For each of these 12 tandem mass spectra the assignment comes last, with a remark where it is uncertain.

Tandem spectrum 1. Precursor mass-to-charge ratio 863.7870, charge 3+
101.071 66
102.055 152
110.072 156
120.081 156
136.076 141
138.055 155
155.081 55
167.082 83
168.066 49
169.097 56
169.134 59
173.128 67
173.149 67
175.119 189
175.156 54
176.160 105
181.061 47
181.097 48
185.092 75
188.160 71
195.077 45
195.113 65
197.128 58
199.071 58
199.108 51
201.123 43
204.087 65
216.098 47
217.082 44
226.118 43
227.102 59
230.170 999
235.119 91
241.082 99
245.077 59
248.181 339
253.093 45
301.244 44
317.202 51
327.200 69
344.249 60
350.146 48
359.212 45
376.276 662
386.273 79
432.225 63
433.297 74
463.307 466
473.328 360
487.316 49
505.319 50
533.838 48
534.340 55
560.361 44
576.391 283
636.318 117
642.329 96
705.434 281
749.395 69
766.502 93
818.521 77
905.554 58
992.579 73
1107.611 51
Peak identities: no assignments
Proposed peptide: not identified

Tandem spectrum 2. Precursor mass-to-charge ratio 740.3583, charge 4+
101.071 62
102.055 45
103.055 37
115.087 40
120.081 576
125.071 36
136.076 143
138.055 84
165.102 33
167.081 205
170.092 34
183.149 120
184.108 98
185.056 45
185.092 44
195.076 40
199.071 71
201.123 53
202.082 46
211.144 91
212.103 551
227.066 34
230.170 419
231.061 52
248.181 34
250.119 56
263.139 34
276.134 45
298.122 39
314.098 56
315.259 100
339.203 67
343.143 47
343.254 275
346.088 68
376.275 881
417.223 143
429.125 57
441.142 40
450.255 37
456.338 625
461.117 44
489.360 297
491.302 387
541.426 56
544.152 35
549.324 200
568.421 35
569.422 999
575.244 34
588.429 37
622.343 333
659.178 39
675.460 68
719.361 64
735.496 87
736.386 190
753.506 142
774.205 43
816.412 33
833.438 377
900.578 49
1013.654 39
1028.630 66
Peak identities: no assignments
Proposed peptide: none found

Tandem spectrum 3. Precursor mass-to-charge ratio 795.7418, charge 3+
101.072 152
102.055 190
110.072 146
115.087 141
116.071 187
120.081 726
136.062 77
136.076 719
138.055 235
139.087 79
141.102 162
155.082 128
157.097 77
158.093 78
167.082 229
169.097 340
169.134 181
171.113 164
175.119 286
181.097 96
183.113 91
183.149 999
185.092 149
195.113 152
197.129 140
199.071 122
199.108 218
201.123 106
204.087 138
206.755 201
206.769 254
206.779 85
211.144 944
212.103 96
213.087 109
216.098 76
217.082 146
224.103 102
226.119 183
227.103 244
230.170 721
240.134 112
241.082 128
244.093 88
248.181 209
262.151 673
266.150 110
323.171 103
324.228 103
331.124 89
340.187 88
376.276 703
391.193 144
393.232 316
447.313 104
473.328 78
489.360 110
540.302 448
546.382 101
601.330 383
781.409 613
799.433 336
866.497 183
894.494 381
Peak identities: no assignments
Proposed peptide: no confident match

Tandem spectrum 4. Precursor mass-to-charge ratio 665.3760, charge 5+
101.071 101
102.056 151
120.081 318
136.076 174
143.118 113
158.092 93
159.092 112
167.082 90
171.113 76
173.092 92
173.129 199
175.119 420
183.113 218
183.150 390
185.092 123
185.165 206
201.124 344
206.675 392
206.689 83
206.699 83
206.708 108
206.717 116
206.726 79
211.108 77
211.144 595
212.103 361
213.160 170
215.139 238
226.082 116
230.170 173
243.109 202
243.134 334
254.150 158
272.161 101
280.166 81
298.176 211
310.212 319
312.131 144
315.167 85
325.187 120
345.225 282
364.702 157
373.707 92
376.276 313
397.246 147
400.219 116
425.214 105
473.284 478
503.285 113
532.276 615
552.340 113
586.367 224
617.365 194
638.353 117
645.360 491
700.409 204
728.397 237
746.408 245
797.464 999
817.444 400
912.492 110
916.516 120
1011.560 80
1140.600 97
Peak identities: no assignments
Proposed peptide: unknown

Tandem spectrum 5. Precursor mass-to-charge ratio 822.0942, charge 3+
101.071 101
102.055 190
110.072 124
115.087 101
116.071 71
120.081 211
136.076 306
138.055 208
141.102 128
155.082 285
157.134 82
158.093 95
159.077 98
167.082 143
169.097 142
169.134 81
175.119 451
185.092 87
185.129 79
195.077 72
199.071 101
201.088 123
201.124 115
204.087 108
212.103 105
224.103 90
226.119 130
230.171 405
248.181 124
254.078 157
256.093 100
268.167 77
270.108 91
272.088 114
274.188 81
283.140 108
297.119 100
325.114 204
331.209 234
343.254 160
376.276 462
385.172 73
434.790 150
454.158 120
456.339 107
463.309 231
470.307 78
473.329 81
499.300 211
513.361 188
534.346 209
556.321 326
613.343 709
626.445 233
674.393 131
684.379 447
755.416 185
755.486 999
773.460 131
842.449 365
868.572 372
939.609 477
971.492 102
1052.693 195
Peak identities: no assignments
Proposed peptide: unknown

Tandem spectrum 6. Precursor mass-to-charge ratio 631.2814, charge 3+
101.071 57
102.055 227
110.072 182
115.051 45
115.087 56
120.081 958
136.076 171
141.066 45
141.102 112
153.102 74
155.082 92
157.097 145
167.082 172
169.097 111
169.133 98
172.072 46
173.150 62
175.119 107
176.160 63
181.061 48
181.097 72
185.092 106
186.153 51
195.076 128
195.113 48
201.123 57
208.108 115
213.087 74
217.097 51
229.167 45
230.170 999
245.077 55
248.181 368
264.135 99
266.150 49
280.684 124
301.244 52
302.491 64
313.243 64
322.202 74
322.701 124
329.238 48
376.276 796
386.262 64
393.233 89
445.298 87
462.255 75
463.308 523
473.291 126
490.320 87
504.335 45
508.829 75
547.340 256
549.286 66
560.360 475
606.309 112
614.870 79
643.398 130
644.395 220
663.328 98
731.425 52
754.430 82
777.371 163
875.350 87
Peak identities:
ion	m/z
Imm-E	102.055
internal GG	115.051
Imm-F	120.081
Imm-Y	136.076
internal PS-CO	157.097
internal PS-H2O	167.082
internal GN	172.072
internal PS	185.092
tag ion	230.170
y3++	280.684
y4-H3PO4++	322.202
y1	376.276
b1	393.233
y2-H2O	445.298
b2-H3PO4	462.255
y2	463.308
b3-H3PO4	549.286
y3	560.360
b4-H3PO4	606.309
y4-H3PO4	643.398
b5-H3PO4	663.328
b6-H3PO4	777.371
b6	875.350
Proposed peptide: (tmt)-YS(ph)SGGNFET(ph)PSK(tmt) (prob. 65%); else (tmt)-YSS(ph)GGNFET(ph)PSK(tmt) (prob. 35%)
These differ only in where the modification sits.

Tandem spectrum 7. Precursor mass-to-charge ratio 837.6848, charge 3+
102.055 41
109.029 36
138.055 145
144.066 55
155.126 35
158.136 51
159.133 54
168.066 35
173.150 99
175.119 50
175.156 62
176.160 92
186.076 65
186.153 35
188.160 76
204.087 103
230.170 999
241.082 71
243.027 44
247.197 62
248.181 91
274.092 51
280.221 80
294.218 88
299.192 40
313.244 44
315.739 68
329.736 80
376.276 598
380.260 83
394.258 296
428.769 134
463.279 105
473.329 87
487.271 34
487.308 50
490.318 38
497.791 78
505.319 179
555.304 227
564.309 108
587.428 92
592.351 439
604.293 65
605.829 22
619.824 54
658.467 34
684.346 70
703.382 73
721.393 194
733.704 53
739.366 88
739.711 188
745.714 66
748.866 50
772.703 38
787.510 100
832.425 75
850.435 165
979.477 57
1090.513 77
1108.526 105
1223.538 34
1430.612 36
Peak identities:
ion	m/z
Imm-E	102.055
tag ion	230.170
b1++	294.218
b2++	329.736
y1	376.276
b3++	394.258
b4-H3PO4++	428.769
y2-H2O	487.308
y2	505.319
b1	587.428
y3	592.351
b2	658.467
y4-H2O	703.382
y4	721.393
b3	787.510
y5-H2O	832.425
y5	850.435
y6	979.477
y7-H2O	1090.513
y7	1108.526
y8	1223.538
Proposed peptide: (tmt)-K(tmt)AES(ph)S(ph)S(ph)DEEEESEK(tmt) (prob. 99%)

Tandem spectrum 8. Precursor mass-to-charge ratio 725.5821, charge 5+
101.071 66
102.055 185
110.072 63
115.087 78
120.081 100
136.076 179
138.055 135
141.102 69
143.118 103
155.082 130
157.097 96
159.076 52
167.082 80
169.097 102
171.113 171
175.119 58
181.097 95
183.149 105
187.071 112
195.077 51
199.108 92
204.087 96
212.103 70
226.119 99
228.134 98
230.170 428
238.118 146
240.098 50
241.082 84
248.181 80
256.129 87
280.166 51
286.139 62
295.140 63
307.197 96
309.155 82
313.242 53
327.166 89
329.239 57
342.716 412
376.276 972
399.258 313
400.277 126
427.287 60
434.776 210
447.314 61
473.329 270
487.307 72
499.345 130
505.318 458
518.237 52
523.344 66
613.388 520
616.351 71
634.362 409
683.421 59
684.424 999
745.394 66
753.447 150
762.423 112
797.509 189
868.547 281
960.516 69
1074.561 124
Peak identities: no assignments
Proposed peptide: unidentified

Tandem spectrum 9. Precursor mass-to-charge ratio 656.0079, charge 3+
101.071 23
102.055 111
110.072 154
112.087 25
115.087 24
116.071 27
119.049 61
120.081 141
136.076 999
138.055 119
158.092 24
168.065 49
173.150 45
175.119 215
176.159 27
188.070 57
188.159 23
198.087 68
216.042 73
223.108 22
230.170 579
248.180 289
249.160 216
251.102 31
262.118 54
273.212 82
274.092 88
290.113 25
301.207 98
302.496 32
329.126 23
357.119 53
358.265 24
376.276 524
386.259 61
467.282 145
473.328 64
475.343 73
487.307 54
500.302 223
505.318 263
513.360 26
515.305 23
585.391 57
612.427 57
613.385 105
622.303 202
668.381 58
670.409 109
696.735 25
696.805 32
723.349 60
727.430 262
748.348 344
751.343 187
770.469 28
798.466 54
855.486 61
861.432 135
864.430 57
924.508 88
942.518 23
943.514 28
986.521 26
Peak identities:
ion	m/z
Imm-E	102.055
Imm-Y	136.076
Imm-Y(ph)	216.042
internal SY-CO	223.108
tag ion	230.170
internal SY	251.102
internal IY(ph)-CO	329.126
internal IY(ph)	357.119
a2	358.265
y1	376.276
b2	386.259
y2-H2O	487.307
b3	500.302
y2	505.318
a4	585.391
b4	613.385
b5	670.409
b6	727.430
y3	748.348
a7	770.469
b7	798.466
b8	855.486
y4	861.432
b9-H2O	924.508
b9	942.518
Proposed peptide: (tmt)-GVNIGGAGSYIY(ph)EK(tmt) (prob. 90%)

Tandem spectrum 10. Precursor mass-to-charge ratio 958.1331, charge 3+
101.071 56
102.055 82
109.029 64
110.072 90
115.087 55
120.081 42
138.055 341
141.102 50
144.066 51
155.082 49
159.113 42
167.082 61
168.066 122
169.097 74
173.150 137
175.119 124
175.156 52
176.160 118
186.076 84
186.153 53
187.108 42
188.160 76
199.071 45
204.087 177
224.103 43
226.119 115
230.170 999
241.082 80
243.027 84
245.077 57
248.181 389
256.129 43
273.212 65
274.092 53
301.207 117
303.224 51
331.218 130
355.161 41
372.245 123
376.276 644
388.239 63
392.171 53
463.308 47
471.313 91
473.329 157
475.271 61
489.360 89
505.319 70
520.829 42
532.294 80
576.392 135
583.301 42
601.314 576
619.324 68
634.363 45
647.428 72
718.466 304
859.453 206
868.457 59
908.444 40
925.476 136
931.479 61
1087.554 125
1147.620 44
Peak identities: no assignments
Proposed peptide: no reliable match

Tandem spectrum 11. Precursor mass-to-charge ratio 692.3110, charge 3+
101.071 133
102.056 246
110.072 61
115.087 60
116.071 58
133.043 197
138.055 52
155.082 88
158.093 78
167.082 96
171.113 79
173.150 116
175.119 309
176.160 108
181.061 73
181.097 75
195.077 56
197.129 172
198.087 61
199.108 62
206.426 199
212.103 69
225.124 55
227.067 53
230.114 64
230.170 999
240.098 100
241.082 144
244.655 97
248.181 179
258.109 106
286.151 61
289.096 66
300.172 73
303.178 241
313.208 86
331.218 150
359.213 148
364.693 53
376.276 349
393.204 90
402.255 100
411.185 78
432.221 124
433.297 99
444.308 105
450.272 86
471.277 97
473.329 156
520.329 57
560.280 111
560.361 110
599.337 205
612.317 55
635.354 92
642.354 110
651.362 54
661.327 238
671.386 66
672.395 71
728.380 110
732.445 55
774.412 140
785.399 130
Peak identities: no assignments
Proposed peptide: unknown

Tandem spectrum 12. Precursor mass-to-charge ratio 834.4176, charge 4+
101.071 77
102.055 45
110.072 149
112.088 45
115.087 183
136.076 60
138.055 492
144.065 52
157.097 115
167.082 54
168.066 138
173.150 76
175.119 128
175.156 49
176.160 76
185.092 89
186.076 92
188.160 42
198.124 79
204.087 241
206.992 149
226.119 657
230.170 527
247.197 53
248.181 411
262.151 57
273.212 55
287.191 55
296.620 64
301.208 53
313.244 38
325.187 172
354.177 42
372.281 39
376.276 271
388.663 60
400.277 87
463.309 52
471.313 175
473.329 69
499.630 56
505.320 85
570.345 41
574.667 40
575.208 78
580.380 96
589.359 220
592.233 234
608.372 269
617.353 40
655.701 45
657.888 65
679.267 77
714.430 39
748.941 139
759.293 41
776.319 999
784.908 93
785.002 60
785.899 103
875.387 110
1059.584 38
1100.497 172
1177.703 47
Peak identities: no assignments
Proposed peptide: no peptide assigned

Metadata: Source species: Homo sapiens. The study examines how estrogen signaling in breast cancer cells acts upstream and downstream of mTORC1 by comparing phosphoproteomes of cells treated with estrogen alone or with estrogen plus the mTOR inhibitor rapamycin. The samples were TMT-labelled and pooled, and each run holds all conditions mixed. Cells digested with trypsin, TMT-labelled, phosphopeptide-enriched and fractionated; LC-MS/MS on a Q Exactive. Analysis was carried out on Q Exactive.